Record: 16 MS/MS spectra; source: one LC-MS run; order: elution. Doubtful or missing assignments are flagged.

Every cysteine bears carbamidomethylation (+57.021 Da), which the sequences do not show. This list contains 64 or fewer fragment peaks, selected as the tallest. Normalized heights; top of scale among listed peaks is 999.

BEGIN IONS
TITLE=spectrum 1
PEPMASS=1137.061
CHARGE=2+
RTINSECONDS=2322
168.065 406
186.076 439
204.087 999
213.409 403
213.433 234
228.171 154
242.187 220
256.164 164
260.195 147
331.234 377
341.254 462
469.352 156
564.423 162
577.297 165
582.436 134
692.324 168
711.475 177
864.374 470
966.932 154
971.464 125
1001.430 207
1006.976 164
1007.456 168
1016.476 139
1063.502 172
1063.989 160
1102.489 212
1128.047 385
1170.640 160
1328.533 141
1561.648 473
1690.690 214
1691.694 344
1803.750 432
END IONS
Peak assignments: {"y2 +LK": 260.195, "y3 +A": 331.234, "y5 +MD": 577.297, "y6 +D": 692.324, "y8 +GD": 864.374, "y9 +H": 1001.430, "y10 +T": 1102.489, "y14": 1561.648, "y15 +E": 1690.690, "y16 +L": 1803.750, "b2 +IK": 242.187, "b3 +V": 341.254, "b4 +K": 469.352, "b5 +L": 582.436, "b6 +E": 711.475, "b10": 1170.640, "b17 2+": 971.464, "b18 2+ +A": 1006.976, "b19 2+ +L": 1063.502, "y12-H2O": 1328.533, "y18-NH3 2+": 1007.456, "b5-H2O": 564.423, "p-NH3 2+": 1128.047, "internal KV": 228.171, "y15 isotope": 1691.694}
Plausible peptides: {"IKVKLESQEDTHGDDMDALK picked at isotope +1": "almost certain, 99%"}

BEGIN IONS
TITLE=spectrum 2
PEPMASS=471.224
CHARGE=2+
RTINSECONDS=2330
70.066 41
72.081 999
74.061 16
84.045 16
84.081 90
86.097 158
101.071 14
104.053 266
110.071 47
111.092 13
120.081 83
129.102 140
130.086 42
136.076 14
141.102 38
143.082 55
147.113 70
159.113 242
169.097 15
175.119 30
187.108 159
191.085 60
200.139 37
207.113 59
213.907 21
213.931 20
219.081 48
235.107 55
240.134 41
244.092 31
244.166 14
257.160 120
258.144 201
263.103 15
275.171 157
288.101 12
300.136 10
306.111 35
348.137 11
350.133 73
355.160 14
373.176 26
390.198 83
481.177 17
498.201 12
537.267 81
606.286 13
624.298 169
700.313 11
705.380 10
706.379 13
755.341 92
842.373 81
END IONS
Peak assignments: {"y1 +K": 147.113, "y2 +Q": 275.171, "y3 +D": 390.198, "y4 +F": 537.267, "y5 +S": 624.298, "y6 +M": 755.341, "y7 +S": 842.373, "b2 +VS": 187.108, "y1-H2O": 129.102, "y1-NH3": 130.086, "y2-H2O": 257.160, "y2-NH3": 258.144, "y3-NH3": 373.176, "y5-H2O": 606.286, "b2-H2O": 169.097, "b3-H2O": 300.136, "a2": 159.113, "internal SM-CO": 191.085, "internal SF-CO": 207.113, "internal SM": 219.081, "internal SF": 235.107, "internal DQ": 244.092, "internal FD": 263.103, "internal SMS-H2O": 288.101, "internal SMS": 306.111, "internal SFD": 350.133, "internal MSFD": 481.177, "immonium V": 72.081, "immonium Q-NH3": 84.045, "immonium K-NH3": 84.081, "immonium Q": 101.071, "immonium M": 104.053, "immonium F": 120.081}
Plausible peptides: {"VSMSFDQK": "almost certain, 99%"}

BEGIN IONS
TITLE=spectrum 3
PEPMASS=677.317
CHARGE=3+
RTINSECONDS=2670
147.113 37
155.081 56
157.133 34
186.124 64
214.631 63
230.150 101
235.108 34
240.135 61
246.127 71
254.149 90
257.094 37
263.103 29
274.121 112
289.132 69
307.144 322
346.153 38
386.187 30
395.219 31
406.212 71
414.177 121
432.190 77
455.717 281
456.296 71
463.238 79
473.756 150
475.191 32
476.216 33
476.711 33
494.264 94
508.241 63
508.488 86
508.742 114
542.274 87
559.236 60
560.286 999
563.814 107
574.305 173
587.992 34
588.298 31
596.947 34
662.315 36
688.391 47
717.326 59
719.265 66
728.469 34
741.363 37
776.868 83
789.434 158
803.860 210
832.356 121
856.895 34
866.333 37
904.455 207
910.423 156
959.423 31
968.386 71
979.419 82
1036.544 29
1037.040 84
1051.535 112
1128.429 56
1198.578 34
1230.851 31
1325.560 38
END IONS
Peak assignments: {"y1 +K": 147.113, "y2 +C": 307.144, "y3 +V": 406.212, "y4 +G": 463.238, "y5 +P": 560.286, "y6 +K": 688.391, "y7 +T": 789.434, "y7 2+": 395.219, "y8 +D": 904.455, "y9 +F": 1051.535, "y10 +F": 1198.578, "b2 +LC": 274.121, "b6": 717.326, "b7 +D": 832.356, "b8 +F": 979.419, "y2-H2O": 289.132, "b14-H2O 2+": 803.860, "a2": 246.127, "internal PG": 155.081, "internal GK": 186.124, "internal TK": 230.150, "internal DF-CO": 235.108, "internal PGV": 254.149, "internal DF": 263.103, "internal CGK": 346.153}
Plausible peptides: {"LCGKEEDFFDTKPGVCK": "more likely than not, 75%", "something else": "less likely, 25%"}

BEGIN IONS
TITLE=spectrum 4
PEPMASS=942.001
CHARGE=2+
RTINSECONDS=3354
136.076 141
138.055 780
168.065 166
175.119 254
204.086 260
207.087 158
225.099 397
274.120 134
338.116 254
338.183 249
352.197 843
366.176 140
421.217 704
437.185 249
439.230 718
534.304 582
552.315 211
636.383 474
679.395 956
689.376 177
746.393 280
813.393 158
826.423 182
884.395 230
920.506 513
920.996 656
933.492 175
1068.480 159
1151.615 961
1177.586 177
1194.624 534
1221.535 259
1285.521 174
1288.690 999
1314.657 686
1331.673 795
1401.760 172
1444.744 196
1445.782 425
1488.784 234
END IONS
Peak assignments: {"y1 +R": 175.119, "y2 +Y": 338.183, "y5 +GLK(carb)": 679.395, "y10": 1194.624, "y11 +H": 1331.673, "b3 +TLH": 352.197, "b4 +S": 439.230, "b5 +I": 552.315, "b6 +H": 689.376, "b7 +G": 746.393, "y10-NH3": 1177.586, "y11-NH3": 1314.657, "y14-NH3 2+": 826.423, "b4-H2O": 421.217, "b5-H2O": 534.304, "p-NH3 2+": 933.492, "internal HS-H2O": 207.087, "internal HS": 225.099, "immonium Y": 136.076}
Plausible peptides: {"TLHSIHGMIVDGLK(carb)YR": "more likely than not, 70%", "something else": "less likely, 30%"}

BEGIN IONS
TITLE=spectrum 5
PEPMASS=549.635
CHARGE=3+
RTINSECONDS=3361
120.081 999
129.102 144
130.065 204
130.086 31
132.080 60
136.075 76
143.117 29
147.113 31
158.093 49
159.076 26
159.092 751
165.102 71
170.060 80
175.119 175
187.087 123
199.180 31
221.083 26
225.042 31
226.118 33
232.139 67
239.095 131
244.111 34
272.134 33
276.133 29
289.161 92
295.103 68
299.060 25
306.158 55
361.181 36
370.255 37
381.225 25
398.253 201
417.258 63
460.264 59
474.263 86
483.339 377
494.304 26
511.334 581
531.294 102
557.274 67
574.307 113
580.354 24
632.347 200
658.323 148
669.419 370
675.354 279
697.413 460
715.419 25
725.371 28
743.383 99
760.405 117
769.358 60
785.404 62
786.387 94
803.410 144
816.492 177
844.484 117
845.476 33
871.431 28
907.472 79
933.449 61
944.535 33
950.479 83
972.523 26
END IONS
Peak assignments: {"y1 +R": 175.119, "y2 +N": 289.161, "y3 +K(carb)": 460.264, "y4 +N": 574.307, "y5 +T": 675.354, "y6 +Q": 803.410, "y7 +F": 950.479, "b4": 398.253, "b5 +I": 511.334, "b6 +W": 697.413, "b7 +F": 844.484, "y1-NH3": 158.093, "y2-NH3": 272.134, "y4-NH3": 557.274, "y5-NH3": 658.323, "y6-H2O": 785.404, "y6-NH3": 786.387, "y7-NH3": 933.449, "b4-NH3": 381.225, "b5-NH3": 494.304, "a4": 370.255, "a5": 483.339, "a6": 669.419, "a7": 816.492, "internal FQ": 276.133, "immonium F": 120.081, "immonium W": 159.092}
Plausible peptides: {"RLGAIWFQTNK(carb)NR": "highly likely, 90%"}

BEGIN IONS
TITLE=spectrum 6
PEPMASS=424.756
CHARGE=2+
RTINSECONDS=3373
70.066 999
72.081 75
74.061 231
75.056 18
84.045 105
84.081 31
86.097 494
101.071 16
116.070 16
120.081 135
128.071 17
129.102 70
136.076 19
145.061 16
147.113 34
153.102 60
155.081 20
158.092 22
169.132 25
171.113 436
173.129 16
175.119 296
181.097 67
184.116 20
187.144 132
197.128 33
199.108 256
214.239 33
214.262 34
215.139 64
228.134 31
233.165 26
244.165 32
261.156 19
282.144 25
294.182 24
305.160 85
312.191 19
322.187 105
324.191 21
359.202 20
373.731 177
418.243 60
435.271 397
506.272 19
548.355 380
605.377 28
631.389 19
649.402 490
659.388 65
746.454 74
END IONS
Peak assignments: {"y1 +R": 175.119, "y2 +F": 322.187, "y3 +L": 435.271, "y4 +I": 548.355, "y5 +T": 649.402, "y6 +P": 746.454, "y6 2+": 373.731, "b2 +TP": 199.108, "y1-NH3": 158.092, "y2-NH3": 305.160, "y3-NH3": 418.243, "y5-H2O": 631.389, "b2-H2O": 181.097, "b3-H2O": 282.144, "a1": 74.061, "a2": 171.113, "internal TI-CO": 187.144, "internal TI-H2O": 197.128, "internal TI": 215.139, "internal PTI-H2O": 294.182, "internal PTI": 312.191, "immonium P": 70.066, "immonium L/I": 86.097, "immonium F": 120.081}
Plausible peptides: {"TPTILFR picked at isotope +1": "almost certain, 99%"}

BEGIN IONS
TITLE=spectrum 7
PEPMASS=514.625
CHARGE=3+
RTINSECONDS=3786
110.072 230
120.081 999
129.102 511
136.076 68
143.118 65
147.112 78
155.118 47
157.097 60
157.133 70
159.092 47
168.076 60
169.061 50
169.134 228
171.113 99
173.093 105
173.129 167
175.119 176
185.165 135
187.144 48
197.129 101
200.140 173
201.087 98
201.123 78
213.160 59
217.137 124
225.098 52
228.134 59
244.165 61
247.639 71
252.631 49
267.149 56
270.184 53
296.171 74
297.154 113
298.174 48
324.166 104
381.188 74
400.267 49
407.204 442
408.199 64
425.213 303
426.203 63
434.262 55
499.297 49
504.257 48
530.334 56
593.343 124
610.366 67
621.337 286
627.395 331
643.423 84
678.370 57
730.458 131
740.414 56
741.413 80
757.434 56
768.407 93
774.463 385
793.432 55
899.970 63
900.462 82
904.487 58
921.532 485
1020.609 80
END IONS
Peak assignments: {"y1 +K": 147.112, "y2 +P": 244.165, "y3 +R": 400.267, "y5 +NI": 627.395, "y6 +F": 774.463, "y7 +F": 921.532, "y8 +V": 1020.609, "b5": 425.213, "b7 +PV": 621.337, "b8 +F": 768.407, "y1-H2O": 129.102, "y5-NH3": 610.366, "y6-NH3": 757.434, "b2-H2O": 168.076, "b2-NH3": 169.061, "b3-H2O": 225.098, "b4-H2O": 324.166, "b5-H2O": 407.204, "b6-H2O": 504.257, "a7": 593.343, "a8": 740.414, "internal GV": 157.097, "internal PV-CO": 169.134, "internal PV": 197.129, "internal NI-CO": 200.140, "internal NI": 228.134, "internal GGVT(-h2o)": 297.154, "immonium F": 120.081}
Plausible peptides: {"QGGVT(-h2o)PVFFNIRPK": "highly likely, 85%", "something else": "less likely, 15%"}

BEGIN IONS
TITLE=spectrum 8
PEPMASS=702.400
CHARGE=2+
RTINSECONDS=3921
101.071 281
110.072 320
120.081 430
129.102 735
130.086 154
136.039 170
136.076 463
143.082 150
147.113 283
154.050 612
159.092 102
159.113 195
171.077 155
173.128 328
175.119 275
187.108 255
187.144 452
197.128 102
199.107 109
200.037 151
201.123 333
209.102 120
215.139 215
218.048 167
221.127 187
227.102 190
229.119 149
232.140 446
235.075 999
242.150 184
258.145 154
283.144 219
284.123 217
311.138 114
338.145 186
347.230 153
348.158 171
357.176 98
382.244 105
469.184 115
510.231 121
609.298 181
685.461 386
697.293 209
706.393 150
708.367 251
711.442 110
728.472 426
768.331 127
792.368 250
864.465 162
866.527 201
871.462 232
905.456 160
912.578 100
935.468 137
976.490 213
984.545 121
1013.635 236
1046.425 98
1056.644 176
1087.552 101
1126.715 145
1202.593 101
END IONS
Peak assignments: {"y1 +K": 147.113, "y3 +SL": 347.230, "y6 +PLK(carb)": 728.472, "y9 +TNL": 1056.644, "b2 +SM(ox)": 235.075, "b3 +I": 348.158, "y1-H2O": 129.102, "y1-NH3": 130.086, "y6-NH3": 711.442, "b2-CH4SO": 171.077}
Plausible peptides: {"SM(ox)ITNLPLK(carb)SLK": "about even, 40%", "something else": "about even, 60%"}

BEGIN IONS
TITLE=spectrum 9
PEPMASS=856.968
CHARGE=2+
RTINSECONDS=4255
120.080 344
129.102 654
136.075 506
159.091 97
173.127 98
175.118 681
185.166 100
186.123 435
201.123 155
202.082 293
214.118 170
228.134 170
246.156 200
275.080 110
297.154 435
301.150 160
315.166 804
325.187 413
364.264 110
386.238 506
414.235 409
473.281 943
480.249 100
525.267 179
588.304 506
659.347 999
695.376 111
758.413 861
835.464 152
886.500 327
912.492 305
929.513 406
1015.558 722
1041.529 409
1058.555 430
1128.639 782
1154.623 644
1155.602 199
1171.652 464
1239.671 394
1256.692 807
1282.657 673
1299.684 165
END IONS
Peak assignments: {"y1 +R": 175.118, "y2 +A": 246.156, "y4 +NI": 473.281, "y5 +D": 588.304, "y6 +A": 659.347, "y7 +V": 758.413, "y8 +K(carb)": 929.513, "y9 +E": 1058.555, "b2 +LS": 201.123, "b3 +N": 315.166, "b4 +V": 414.235, "y8-NH3": 912.492, "y9-NH3": 1041.529, "y10-NH3": 1154.623, "b3-H2O": 297.154, "b5-NH3": 525.267, "a2": 173.127, "a4": 386.238, "internal NV-CO": 186.123, "internal SN": 202.082, "internal NV": 214.118, "internal VQ": 228.134, "internal EK(carb)": 301.150}
Plausible peptides: {"LSNVQLEK(carb)VADNIAR": "highly likely, 90%"}

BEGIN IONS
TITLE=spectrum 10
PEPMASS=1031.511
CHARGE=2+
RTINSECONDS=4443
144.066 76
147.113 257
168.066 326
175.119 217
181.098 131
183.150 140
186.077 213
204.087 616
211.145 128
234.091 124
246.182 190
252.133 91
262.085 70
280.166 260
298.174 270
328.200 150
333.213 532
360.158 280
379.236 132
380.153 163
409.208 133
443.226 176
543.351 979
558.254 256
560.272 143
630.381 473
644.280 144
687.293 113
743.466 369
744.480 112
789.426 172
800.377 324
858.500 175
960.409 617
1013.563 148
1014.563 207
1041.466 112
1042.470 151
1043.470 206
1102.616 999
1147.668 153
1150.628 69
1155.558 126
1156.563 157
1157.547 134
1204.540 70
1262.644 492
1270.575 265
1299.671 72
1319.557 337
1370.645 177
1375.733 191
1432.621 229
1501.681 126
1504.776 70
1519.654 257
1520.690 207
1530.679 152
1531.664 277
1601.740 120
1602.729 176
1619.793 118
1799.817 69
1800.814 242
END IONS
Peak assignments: {"y1 +K": 147.113, "y2 +V": 246.182, "y3 +S": 333.213, "y5 +PI": 543.351, "y6 +S": 630.381, "y7 +I": 743.466, "y8 +D": 858.500, "y10 +PF": 1102.616, "y11 +C": 1262.644, "y12 +L": 1375.733, "y13 +E": 1504.776, "y14 +D": 1619.793, "b3 +KAQ": 328.200, "b4 +D": 443.226, "b5 +D": 558.254, "b6 +E": 687.293, "b7 +L": 800.377, "b8 +C": 960.409, "b10 +PF": 1204.540, "b11 +D": 1319.557, "b12 +I": 1432.621, "b13 +S": 1519.654, "b13-H2O": 1501.681, "b16-NH3": 1799.817, "internal PI-CO": 183.150, "internal PI": 211.145, "internal ISP-H2O": 280.166, "internal ISP": 298.174, "internal PFD": 360.158, "internal PFDIS": 560.272}
Plausible peptides: {"KAQDDELCPFDISPISVK": "more likely than not, 75%", "something else": "less likely, 25%"}

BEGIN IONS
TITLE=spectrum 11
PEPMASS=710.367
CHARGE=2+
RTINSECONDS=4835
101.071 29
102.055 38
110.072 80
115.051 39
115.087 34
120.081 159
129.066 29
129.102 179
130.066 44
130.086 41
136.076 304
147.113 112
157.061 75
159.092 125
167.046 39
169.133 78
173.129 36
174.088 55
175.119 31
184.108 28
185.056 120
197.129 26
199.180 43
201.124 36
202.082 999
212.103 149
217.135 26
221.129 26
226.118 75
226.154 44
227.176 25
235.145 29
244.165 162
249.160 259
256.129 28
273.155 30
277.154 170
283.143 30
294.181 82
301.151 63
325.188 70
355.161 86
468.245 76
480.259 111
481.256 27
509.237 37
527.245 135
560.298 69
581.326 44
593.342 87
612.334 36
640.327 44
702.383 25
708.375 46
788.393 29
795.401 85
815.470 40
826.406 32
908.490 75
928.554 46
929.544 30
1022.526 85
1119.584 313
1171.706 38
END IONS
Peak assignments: {"y1 +K": 147.113, "y2 +F": 294.181, "y3 +W": 480.259, "y4 +I": 593.342, "y5 +D": 708.375, "y6 +S": 795.401, "y7 +L": 908.490, "y8 +N": 1022.526, "y9 +P": 1119.584, "y9 2+": 560.298, "b2 +SN": 202.082, "b3 +V": 301.151, "y1-H2O": 129.102, "y1-NH3": 130.086, "y2-NH3": 277.154, "b2-NH3": 185.056, "b3-H2O": 283.143, "a2": 174.088, "a3": 273.155, "internal VP-CO": 169.133, "internal LS-CO": 173.129, "internal PN-CO": 184.108, "internal VP": 197.129, "internal LS": 201.124, "internal PN": 212.103, "internal PNL": 325.188, "internal PNLSD": 527.245, "internal PNLSDI": 640.327, "immonium F": 120.081, "immonium W": 159.092}
Plausible peptides: {"SNVPNLSDIWFK": "more likely than not, 75%", "something else": "less likely, 25%"}

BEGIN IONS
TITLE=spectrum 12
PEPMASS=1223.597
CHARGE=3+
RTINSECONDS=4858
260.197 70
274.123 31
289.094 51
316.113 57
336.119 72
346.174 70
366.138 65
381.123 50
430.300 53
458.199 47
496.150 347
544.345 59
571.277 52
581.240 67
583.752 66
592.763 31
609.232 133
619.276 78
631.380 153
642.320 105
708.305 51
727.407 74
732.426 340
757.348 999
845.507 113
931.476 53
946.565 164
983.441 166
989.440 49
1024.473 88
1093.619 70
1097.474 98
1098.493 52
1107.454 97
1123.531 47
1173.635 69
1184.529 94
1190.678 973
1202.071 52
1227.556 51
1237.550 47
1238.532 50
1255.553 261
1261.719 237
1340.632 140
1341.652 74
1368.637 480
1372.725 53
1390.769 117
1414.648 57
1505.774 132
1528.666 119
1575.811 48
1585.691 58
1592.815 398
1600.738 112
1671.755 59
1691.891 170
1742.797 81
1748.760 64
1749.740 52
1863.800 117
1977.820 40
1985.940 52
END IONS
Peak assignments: {"y2 +IK": 260.197, "y4 +GI": 430.300, "y5 +N": 544.345, "y6 +S": 631.380, "y7 +T": 732.426, "y8 +I": 845.507, "y9 +T": 946.565, "y10 +F": 1093.619, "y11 +P": 1190.678, "y12 +A": 1261.719, "y13 +E": 1390.769, "y14 +D": 1505.774, "y15 +S": 1592.815, "y16 +V": 1691.891, "y31 3+": 1123.531, "b5": 571.277, "b6 +A": 642.320, "b7 +D": 757.348, "b9 +PE": 983.441, "b10 +N": 1097.474, "b11 +S": 1184.529, "b11 2+": 592.763, "b12 +A": 1255.553, "b13 +I": 1368.637, "b14 +C": 1528.666, "b15 +G": 1585.691, "b16 +Y": 1748.760, "b17 +D": 1863.800, "y11-NH3": 1173.635, "y13-H2O": 1372.725, "y15-NH3": 1575.811, "b11-H2O 2+": 583.752, "b12-H2O": 1237.550, "b12-NH3": 1238.532, "b12-H2O 2+": 619.276, "a12": 1227.556, "internal IC": 274.123, "internal DEA": 316.113, "internal GYD": 336.119, "internal PFT": 346.174, "internal CGY": 381.123, "internal DRDA": 458.199, "internal CGYD": 496.150}
Plausible peptides: {"AIDRDADPENSAICGYDIVSDEAPFTITSNGIIK picked at isotope +1": "highly likely, 90%"}

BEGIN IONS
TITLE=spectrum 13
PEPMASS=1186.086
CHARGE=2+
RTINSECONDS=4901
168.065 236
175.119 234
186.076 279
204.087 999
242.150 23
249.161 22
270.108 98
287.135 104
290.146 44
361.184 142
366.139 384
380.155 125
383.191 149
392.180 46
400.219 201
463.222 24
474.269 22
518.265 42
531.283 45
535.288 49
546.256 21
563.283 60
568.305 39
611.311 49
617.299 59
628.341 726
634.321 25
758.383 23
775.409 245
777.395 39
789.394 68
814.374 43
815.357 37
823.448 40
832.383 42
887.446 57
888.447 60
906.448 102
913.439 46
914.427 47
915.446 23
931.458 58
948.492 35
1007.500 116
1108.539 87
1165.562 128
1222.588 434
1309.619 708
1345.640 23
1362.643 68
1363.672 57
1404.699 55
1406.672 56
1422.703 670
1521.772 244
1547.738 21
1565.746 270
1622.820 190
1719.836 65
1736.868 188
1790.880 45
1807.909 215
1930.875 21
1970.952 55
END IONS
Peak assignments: {"y1 +R": 175.119, "y2 +D": 290.146, "y3 +A": 361.184, "y4 +I": 474.269, "y5 +G": 531.283, "y6 +P": 628.341, "y7 +F": 775.409, "y8 +M": 906.448, "y9 +T": 1007.500, "y18 2+": 913.439, "y6-NH3": 611.311, "y7-NH3": 758.383, "y8-H2O": 888.447, "internal GIA": 242.150, "internal SNVV": 400.219}
Plausible peptides: {"KDLWSNVVMSGGSTMFPGIADR picked at isotope +3": "more likely than not, 80%", "KDLWSN(deam)VVMSGGSTMFPGIADR picked at isotope +2": "less likely, 10%"}
Deamidation and a 13C precursor both add about 1 Da.

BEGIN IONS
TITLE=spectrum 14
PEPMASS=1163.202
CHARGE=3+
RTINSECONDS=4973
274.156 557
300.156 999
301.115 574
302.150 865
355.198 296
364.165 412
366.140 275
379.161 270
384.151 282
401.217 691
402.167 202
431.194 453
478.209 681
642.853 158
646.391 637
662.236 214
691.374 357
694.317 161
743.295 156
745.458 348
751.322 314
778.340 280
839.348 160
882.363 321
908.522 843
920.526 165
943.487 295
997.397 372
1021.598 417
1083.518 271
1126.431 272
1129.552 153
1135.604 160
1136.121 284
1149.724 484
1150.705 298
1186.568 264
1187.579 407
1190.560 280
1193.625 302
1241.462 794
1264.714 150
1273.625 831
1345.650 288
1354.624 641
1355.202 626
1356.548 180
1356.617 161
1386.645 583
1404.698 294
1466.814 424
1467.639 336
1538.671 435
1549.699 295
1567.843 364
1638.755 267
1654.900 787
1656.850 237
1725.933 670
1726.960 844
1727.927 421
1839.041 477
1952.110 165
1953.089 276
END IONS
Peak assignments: {"y3 +CGK": 364.165, "y4 +N": 478.209, "y6 +CI": 751.322, "y7 +M": 882.363, "y8 +D": 997.397, "y9 +E": 1126.431, "y10 +D": 1241.462, "y12 +LI": 1467.639, "y13 +A": 1538.671, "b3 +ALD": 300.156, "b4 +M": 431.194}
Plausible peptides: {"ALDMIGSYGDLNN(deam)KEQVVALIDEDMCINCGK picked at isotope +1": "less likely, 35%", "ALDMIGSYGDLN(deam)NKEQVVALIDEDMCINCGK picked at isotope +1": "less likely, 35%", "ALDMIGSYGDLNNKEQ(deam)VVALIDEDMCINCGK picked at isotope +1": "less likely, 10%", "ALDMIGSYGDLNNKEQVVALIDEDMCINCGK picked at isotope +2": "less likely, 5%"}
Deamidation and a 13C precursor both add about 1 Da.

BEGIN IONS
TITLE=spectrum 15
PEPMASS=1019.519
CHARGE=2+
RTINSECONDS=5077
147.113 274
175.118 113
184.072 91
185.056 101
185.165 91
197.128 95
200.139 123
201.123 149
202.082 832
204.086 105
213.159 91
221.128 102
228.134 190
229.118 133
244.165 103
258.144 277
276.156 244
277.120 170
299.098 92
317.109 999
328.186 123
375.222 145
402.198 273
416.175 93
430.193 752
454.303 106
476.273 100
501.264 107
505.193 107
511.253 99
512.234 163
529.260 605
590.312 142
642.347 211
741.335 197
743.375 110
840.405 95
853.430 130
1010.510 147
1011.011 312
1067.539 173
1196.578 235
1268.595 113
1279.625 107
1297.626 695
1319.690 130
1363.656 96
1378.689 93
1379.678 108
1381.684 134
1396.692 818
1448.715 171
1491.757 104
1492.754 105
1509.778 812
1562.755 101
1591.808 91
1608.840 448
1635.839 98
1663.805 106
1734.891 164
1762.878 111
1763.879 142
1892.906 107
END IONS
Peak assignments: {"y1 +K": 147.113, "y2 +E": 276.156, "y3 +V": 375.222, "y4 +T": 476.273, "y5 +N": 590.312, "y6 +E(na)": 741.335, "y7 +V": 840.405, "y9 +NI": 1067.539, "y10 +E": 1196.578, "y11 +T": 1297.626, "y12 +V": 1396.692, "y13 +I": 1509.778, "y14 +V": 1608.840, "b2 +NS": 202.082, "b3 +D": 317.109, "b4 +I": 430.193, "b5 +V": 529.260, "b6 +I": 642.347, "b13": 1448.715, "b14 +N": 1562.755, "b15 +T": 1663.805, "b16 +V": 1762.878, "y2-H2O": 258.144, "y11-H2O": 1279.625, "y12-H2O": 1378.689, "y12-NH3": 1379.678, "y13-H2O": 1491.757, "y13-NH3": 1492.754, "y14-NH3": 1591.808, "b2-H2O": 184.072, "b2-NH3": 185.056, "b3-H2O": 299.098, "b5-H2O": 511.253, "b5-NH3": 512.234, "a4": 402.198, "a5": 501.264, "a16": 1734.891, "p-H2O 2+": 1010.510, "p-NH3 2+": 1011.011, "internal IV-CO": 185.165, "internal NI-CO": 200.139, "internal VT": 201.123, "internal IV": 213.159, "internal NI": 228.134, "internal DI": 229.118, "internal DIV": 328.186, "b16 isotope": 1763.879}
Plausible peptides: {"NSDIVIVTENIVENTVEK + a sodium ion in place of a proton (+21.982 Da) (site open)": "highly likely, 90%"}

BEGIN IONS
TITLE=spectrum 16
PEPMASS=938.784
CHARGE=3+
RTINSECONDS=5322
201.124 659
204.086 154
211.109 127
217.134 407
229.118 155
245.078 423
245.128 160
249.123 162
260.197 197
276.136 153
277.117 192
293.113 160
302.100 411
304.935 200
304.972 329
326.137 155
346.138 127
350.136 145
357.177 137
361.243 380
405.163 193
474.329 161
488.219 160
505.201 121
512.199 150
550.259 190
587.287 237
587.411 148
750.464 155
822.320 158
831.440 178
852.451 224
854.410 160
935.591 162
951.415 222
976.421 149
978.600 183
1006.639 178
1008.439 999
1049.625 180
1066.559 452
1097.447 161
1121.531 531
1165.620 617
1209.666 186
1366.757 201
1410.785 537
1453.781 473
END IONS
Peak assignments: {"y2 +LK": 260.197, "y3 +T": 361.243, "y4 +I": 474.329, "y5 +L": 587.411, "y6 +Y": 750.464, "y8 +GK(carb)": 978.600, "y9 +A": 1049.625, "y10 +C": 1209.666, "y12 +PF": 1453.781, "b2 +EV": 229.118, "b7": 822.320, "b9 +FQ": 1097.447, "b2-H2O": 211.109, "b3-H2O": 326.137, "b5-H2O": 512.199, "a2": 201.124, "internal DEG": 302.100, "internal EGY": 350.136}
Plausible peptides: {"EVDEGYEFQYTPFCAGK(carb)YLITLK": "highly likely, 90%"}

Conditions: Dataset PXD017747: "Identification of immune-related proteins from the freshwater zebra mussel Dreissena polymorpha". Origin (species): Dreissena polymorpha. The protease used was trypsin. Acquisition was done on Q Exactive HF.